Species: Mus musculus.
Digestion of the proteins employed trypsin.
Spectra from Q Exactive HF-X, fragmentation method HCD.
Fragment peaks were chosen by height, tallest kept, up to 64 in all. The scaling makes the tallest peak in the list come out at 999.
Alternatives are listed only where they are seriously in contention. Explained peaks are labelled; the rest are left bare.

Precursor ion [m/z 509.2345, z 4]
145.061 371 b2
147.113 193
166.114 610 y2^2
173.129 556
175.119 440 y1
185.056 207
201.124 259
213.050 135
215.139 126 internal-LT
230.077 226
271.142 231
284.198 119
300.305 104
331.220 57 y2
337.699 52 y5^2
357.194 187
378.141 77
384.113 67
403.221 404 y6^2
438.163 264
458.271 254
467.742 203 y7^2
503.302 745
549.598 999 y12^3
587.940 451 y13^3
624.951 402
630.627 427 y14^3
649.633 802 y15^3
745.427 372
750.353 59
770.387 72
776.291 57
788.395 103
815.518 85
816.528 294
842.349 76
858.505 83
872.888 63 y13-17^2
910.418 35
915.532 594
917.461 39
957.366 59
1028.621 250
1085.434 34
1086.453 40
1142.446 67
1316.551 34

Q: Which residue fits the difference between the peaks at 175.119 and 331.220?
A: Difference 156.101, in line with arginine (R) (residue mass 156.101).

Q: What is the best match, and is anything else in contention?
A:
* SGQDMRDFYEMLTERR | 0.99
Likely also present: DNNGVIGLLEPMKK [z=3] - y1 147.113, b2 230.077, y4 503.302, y6 745.427, y8 915.532, y9 1028.621